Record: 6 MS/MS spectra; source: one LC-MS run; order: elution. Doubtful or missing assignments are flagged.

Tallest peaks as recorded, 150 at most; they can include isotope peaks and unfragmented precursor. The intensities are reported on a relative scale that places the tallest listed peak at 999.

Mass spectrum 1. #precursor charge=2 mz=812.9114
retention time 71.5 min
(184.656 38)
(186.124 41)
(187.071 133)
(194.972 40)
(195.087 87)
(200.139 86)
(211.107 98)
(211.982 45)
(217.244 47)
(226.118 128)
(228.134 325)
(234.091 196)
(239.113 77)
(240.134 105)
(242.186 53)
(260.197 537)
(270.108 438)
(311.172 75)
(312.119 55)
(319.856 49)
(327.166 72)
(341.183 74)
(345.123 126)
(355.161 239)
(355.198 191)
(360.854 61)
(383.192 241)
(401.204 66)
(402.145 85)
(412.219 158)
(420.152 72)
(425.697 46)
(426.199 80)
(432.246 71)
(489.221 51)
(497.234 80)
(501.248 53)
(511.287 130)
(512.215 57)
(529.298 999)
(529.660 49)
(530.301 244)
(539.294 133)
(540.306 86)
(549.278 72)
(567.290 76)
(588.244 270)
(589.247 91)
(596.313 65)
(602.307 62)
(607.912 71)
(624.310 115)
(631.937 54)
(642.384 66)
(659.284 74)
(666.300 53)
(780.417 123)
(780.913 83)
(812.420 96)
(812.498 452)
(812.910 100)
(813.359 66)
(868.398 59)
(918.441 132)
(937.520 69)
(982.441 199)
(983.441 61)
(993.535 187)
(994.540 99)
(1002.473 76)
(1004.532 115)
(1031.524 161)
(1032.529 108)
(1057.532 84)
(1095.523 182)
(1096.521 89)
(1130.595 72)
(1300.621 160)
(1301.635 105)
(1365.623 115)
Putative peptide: VQTTHGPM[+15.9949]NIPGDLK with an M+1 precursor
ID confidence: 95%
Alternatives: none
PTMs: oxidation on M8; Formula: C69H114N20O23S
Interpreted peaks: 260.197 is y2, 432.246 is y4, 529.298 is y5, 642.384 is y6, 1057.532 is y10, 228.134 is b2, 567.290 is b5, 624.310 is b6, 868.398 is b8, 982.441 is b9, 1095.523 is b10, 242.186 is y2-H2O, 511.287 is y5-H2O, 993.535 is y10-CH4SO, 1130.595 is y11-CH4SO, 211.107 is b2-NH3, 311.172 is b3-H2O, 412.219 is b4-H2O, 549.278 is b5-H2O, 425.697 is b8-H2O^2+, 918.441 is b9-CH4SO, 1031.524 is b10-CH4SO, 1300.621 is b13-CH4SO, 200.139 is a2, 539.294 is a5, 596.313 is a6, 780.417 is precursor-CH4SO^2+, 270.108 is int. PGD, 383.192 is int. IPGD, 426.199 is b8-H2O^2+ isotope, 530.301 is y5 isotope, 780.913 is precursor-CH4SO^2+ isotope, 983.441 is b9 isotope, 994.540 is y10-CH4SO isotope, 1032.529 is b10-CH4SO isotope, 1096.521 is b10 isotope, 1301.635 is b13-CH4SO isotope

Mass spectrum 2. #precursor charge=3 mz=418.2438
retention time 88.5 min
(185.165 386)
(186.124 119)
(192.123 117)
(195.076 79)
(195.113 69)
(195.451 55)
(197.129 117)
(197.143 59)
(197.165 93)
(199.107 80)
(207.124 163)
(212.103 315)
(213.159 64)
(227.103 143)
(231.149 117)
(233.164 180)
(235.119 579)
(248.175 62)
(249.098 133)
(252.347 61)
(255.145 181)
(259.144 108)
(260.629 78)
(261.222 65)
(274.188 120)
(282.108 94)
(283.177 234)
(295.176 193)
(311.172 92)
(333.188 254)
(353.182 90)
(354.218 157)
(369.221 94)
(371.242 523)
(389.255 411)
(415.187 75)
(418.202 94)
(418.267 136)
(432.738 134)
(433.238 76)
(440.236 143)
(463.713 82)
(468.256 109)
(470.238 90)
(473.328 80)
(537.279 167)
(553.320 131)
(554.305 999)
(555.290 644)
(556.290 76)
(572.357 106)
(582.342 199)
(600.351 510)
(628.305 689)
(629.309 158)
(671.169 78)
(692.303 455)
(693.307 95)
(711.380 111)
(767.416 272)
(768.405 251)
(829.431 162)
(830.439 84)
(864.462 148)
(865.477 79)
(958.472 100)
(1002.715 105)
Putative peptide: KFIPGGVNS[-18.0106]PVR
ID confidence: 90%
Alternatives: none
PTMs: dehydration on S9; Formula: C58H93N17O14; Error: +0.6 ppm
Interpreted peaks: 274.188 is y2, 371.242 is y3, 186.124 is y3^2+, 554.305 is y5, 767.416 is y8, 864.462 is y9, 432.738 is y9^2+, 389.255 is b3, 600.351 is b6, 537.279 is y5-NH3, 259.144 is b2-NH3, 582.342 is b6-H2O, 248.175 is a2, 572.357 is a6, 212.103 is int. PGG, 311.172 is int. PGGV, 433.238 is y9^2+ isotope

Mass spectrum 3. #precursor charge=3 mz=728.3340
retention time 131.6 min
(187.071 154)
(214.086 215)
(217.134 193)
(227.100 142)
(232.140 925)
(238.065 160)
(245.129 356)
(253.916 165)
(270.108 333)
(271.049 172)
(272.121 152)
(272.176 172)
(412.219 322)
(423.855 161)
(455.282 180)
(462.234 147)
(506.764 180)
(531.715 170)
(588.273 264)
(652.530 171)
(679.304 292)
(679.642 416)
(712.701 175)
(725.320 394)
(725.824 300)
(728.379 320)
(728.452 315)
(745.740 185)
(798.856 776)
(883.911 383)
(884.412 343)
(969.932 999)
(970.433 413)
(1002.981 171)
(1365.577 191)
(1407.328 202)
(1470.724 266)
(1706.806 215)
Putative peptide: FPGDGLFGEEFNERPSGN[+0.9840]GR
ID confidence: 90%
Alternatives: none
PTMs: deamidation on N18; Formula: C95H135N27O33; Error: +3.9 ppm
Interpreted peaks: 232.140 is y2, 588.273 is y6, 725.320 is y13^2+, 798.856 is y14^2+, 883.911 is y16^2+, 969.932 is y18^2+, 679.304 is y19^3+, 245.129 is b2, 217.134 is a2, 187.071 is int. GE, 270.108 is int. PGD, 679.642 is y19^3+ isotope, 725.824 is y13^2+ isotope, 884.412 is y16^2+ isotope, 970.433 is y18^2+ isotope

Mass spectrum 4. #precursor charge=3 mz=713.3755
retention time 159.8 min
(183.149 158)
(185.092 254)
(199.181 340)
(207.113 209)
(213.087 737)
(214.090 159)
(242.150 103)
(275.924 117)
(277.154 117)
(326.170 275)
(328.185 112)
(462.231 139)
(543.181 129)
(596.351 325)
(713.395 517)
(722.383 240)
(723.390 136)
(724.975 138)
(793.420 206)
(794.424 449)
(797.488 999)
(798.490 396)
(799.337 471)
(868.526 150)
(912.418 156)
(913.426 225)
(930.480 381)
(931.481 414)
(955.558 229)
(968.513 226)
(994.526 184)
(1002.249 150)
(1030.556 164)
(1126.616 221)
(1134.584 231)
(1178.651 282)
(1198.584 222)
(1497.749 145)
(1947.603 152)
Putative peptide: AAHNFEEIVGNSAPLAEVLR with an M+1 precursor
ID confidence: 90%
Alternatives: none
PTMs: none; Formula: C94H149N27O30
Interpreted peaks: 797.488 is y7, 868.526 is y8, 955.558 is y9, 1126.616 is y11, 799.337 is b7, 912.418 is b8, 798.490 is y7 isotope, 913.426 is b8 isotope

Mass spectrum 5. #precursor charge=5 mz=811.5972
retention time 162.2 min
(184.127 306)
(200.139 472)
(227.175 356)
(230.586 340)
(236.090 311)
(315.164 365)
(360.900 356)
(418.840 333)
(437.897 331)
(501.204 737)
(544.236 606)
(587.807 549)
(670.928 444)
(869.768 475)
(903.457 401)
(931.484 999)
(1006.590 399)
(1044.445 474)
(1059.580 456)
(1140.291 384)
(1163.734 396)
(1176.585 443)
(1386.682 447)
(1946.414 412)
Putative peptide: NSNNAPPSFDLILLGLGDDGHTASLM[+15.9949]PDDKGALEEKER with an M+1 precursor
ID confidence: 60%
Alternatives: none
Interpreted peaks: 931.484 is y8, 1059.580 is y9, 587.807 is y10^2+, 1386.682 is y12, 501.204 is b5, 1044.445 is b10, 544.236 is int. PPSFD

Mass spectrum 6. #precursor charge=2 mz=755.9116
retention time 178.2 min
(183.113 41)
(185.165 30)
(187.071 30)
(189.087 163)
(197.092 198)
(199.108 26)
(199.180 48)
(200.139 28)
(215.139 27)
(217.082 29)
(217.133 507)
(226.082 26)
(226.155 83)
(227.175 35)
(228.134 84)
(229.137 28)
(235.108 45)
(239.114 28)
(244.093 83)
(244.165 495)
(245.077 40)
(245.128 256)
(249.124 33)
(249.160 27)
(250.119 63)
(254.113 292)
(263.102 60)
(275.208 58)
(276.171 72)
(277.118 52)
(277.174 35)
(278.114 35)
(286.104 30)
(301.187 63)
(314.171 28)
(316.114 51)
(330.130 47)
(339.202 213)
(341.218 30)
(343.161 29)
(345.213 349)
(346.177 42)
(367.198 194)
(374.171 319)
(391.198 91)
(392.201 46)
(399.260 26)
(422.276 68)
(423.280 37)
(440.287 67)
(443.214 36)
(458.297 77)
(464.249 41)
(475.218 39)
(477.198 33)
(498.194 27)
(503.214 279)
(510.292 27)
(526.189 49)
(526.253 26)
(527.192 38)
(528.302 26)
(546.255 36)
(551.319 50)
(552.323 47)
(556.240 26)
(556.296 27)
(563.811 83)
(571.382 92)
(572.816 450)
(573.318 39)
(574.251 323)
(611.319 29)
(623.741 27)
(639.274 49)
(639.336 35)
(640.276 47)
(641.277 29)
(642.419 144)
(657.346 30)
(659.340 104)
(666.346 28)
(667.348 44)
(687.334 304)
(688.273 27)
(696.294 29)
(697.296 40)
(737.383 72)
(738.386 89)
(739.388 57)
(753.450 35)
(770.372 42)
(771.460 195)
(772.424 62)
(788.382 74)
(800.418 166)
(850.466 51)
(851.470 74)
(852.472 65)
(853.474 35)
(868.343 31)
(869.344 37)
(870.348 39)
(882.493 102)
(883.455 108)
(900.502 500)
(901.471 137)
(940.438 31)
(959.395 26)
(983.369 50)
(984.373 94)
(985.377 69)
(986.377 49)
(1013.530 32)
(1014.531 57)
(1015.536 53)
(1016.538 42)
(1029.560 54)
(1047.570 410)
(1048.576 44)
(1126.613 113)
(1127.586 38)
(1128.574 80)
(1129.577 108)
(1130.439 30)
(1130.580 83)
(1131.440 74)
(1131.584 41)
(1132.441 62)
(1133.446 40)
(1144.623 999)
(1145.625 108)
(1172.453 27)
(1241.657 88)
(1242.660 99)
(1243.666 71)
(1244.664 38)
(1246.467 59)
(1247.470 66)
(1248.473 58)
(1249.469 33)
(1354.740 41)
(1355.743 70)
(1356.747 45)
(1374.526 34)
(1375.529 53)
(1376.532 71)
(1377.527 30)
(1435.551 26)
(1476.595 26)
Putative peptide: VN[-17.0265]GLPFEEALLTPK
ID confidence: 75%
Alternatives: none
Interpreted peaks: 244.165 is y2, 345.213 is y3, 458.297 is y4, 571.382 is y5, 642.419 is y6, 771.460 is y7, 900.502 is y8, 1047.570 is y9, 1144.623 is y10, 572.816 is y10^2+, 197.092 is b2, 254.113 is b3, 367.198 is b4, 464.249 is b5, 611.319 is b6, 940.438 is b9, 226.155 is y2-H2O, 440.287 is y4-H2O, 753.450 is y7-H2O, 882.493 is y8-H2O, 1029.560 is y9-H2O, 1126.613 is y10-H2O, 563.811 is y10-H2O^2+, 339.202 is a4, 199.108 is int. TP, 199.180 is int. LL-CO, 215.139 is int. LT, 217.133 is int. PF-CO, 227.175 is int. LL, 245.128 is int. PF, 249.124 is int. FE-CO, 277.118 is int. FE, 314.171 is int. EAL, 330.130 is int. EEA, 374.171 is int. PFE, 399.260 is int. ALLT, 443.214 is int. EEAL, 477.198 is int. FEEA, 503.214 is int. PFEE, 574.251 is int. PFEEA, 687.334 is int. PFEEAL, 573.318 is y10^2+ isotope, 1048.576 is y9 isotope, 1145.625 is y10 isotope

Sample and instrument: The sample was obtained from Chlorobaculum tepidum TLS. Label-free proteomics of the green sulfur bacterium Chlorobaculum tepidum at different metabolic states: sulfur production (10 h), start (20 h) and end (40 h) of sulfur consumption after incubation. Whole cell lysates and purified extracellular sulfur globules were analysed. Conditions of this sample: material: whole cell lysate; time: 40 hours post incubation. Enzymatic digestion was performed using trypsin. Spectra were acquired by HCD fragmentation.